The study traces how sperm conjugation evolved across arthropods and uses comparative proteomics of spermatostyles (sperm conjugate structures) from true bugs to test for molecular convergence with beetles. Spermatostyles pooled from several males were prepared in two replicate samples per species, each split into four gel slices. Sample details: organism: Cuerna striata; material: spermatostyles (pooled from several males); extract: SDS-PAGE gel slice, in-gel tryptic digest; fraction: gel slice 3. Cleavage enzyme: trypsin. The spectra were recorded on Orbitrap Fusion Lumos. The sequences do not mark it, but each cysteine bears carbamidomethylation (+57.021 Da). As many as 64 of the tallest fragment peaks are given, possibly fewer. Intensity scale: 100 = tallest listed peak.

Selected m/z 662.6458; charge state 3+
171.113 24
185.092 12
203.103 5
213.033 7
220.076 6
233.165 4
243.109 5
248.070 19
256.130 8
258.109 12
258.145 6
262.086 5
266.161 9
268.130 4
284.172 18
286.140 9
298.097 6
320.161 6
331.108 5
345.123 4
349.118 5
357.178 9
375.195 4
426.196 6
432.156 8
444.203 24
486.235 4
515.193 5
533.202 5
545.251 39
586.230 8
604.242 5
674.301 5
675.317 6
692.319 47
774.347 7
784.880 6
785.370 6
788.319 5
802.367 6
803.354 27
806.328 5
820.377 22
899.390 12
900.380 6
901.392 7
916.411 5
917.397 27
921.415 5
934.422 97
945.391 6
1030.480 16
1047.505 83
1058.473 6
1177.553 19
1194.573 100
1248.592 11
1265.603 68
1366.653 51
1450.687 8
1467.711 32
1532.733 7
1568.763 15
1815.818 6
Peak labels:
1194.573,y9
934.422,y7
1047.505,y8
1265.603,y10
1366.653,y11
692.319,y5
545.251,y4
1467.711,y12
917.397,y7-NH3
803.354,y6-NH3
444.203,y3
171.113,b2
820.377,y6
248.070,int SC
1177.553,y9-NH3
284.172,y2
1030.480,y8-NH3
1568.763,y13
185.092,int TT-H2O
1248.592,y10-NH3
266.161,y2-H2O
1450.687,y12-NH3
774.347,b8-H2O
258.145,b3
320.161,int TAF
784.880,y13++
220.076,int SC-CO
1815.818,y15
802.367,y6-H2O
675.317,y11-NH3++
298.097,int CH
349.118,int SCT
921.415,b9-H2O
203.103,int TT
262.086,int CT
916.411,y7-H2O
331.108,int SCT-H2O
243.109,int NQ
Best candidate: GISCTTTAFLNQFTCHK
Confidence: 0.99
Modifications: only the fixed ones
Molecular formula: C85H132N24O27S2
Error: +1.0 ppm
Bonds covered: 14 of 16
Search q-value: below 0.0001
Source protein: Cytosol aminopeptidase (g.23115, A0A1B6EK62)
Precursor neutral mass: 1984.916 Da
Residues whose order the peaks leave open: G1-I2, H16-K17